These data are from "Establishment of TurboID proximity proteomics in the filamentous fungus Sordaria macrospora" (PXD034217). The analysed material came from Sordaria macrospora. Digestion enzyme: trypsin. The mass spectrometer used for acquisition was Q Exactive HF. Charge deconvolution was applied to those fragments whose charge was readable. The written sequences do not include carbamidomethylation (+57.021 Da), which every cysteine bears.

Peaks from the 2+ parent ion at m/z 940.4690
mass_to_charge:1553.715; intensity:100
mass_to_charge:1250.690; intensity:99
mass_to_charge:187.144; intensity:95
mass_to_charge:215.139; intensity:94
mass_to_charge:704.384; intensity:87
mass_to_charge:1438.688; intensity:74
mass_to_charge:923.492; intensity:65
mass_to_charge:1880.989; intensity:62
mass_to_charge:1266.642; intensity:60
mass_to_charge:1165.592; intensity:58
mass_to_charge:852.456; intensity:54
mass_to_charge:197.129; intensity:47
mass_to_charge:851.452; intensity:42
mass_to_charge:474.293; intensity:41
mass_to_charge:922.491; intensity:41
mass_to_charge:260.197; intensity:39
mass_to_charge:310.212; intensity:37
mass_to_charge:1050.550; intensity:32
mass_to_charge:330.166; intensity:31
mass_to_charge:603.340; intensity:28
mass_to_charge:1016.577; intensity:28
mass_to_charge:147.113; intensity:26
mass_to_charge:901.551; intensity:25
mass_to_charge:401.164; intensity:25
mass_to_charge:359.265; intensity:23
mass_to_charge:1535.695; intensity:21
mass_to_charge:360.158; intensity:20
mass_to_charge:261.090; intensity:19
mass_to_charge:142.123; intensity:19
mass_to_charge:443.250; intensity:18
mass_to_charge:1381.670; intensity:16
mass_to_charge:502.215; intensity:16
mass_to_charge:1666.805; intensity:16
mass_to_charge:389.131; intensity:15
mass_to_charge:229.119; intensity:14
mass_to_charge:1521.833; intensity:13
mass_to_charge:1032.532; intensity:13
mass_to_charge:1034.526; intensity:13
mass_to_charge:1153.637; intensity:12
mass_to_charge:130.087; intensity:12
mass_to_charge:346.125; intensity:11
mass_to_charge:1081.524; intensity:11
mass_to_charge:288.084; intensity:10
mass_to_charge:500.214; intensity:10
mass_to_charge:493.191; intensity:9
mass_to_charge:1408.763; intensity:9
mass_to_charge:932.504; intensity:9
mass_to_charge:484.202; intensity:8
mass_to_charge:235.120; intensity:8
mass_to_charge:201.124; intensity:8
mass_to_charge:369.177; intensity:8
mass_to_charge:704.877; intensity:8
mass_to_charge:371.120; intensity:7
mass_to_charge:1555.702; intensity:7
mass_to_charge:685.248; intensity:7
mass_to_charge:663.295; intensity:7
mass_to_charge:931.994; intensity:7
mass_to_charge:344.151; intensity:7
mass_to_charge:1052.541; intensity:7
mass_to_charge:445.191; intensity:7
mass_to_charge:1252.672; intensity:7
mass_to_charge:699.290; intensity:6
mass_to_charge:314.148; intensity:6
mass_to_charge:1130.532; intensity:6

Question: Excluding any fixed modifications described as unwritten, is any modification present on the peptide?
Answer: None.

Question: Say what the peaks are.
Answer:
130.087  y1-NH3
147.113  y1
187.144  a2
197.129  b2-H2O
215.139  b2
260.197  y2
288.084  int(DGD)
310.212  b3-H2O
314.148  int(NQA)
330.166  int(TID)
346.125  int(TED)
359.265  y3
389.131  int(DGDT)
443.250  b4
445.191  int(TEDV)
474.293  y4
493.191  int(FTED)
603.340  y5
704.384  y6
851.452  y7
922.491  y8
1032.532  y9-H2O
1050.550  y9
1535.695  y14-NH3

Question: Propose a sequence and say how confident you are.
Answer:
- ITIDGDTNQAFTEDVLK 0.99

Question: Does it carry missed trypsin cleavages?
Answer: No missed sites.

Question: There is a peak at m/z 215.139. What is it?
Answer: Identity of m/z 215.139: b2 - the first 2 residues (IT), charge 1+.

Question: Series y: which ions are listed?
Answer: y1, y2, y3, y4, y5, y6, y7, y8 and y9.